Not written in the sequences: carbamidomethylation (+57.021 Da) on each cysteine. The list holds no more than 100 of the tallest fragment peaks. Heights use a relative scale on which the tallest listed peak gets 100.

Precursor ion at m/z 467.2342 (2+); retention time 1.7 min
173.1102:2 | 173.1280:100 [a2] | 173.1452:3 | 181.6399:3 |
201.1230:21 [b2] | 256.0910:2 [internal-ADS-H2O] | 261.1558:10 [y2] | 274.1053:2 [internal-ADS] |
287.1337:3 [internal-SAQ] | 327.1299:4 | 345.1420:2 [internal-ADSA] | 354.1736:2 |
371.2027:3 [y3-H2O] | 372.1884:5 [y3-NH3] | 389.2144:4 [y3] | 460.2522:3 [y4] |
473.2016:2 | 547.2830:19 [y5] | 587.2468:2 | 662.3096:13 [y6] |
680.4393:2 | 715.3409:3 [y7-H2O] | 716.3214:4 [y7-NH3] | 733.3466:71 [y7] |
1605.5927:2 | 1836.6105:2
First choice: SIADSAQNK, probability 99%
Modified residues: none
Chemical formula: C37H64N12O16
Intensity explained: 92%
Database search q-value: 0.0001
Source protein: Protein MON2 (MON2, P48563)
Residues: 582-590
Order not shown by the fragments: S1-I2, N8-K9

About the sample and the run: Source species: Saccharomyces cerevisiae. Conditions of this sample: strain: BY4741; material: isolated vacuoles; genotype: vps35 deletion; time: stationary phase. The digestion used trypsin. Fragmentation by HCD; spectra measured on Orbitrap Eclipse.